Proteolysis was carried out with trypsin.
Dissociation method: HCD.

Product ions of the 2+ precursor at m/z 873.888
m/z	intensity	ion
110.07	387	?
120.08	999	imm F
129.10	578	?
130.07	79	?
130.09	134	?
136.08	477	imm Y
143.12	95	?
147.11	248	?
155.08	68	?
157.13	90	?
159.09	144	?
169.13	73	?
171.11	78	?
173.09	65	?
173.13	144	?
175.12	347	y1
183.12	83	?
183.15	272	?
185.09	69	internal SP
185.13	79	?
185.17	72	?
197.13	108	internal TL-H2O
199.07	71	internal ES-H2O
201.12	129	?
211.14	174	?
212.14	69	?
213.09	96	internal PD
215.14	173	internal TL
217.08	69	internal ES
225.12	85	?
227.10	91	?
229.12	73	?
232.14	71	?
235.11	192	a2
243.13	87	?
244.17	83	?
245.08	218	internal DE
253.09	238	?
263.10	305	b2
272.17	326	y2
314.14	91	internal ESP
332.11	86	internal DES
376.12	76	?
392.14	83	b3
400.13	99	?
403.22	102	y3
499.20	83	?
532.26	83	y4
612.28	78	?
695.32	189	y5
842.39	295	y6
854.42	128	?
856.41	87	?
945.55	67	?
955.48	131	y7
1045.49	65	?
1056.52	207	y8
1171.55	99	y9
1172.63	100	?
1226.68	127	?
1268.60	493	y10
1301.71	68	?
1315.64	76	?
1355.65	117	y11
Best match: FDESPDTLFYEMPR, almost certain
Mods: none
Elemental formula: C79H111N17O26S
Explained intensity: 53%
Backbone bonds with an ion: 12 of 13
Measured neutral mass: 1745.761 Da
Residues whose order the peaks leave open: F1-D2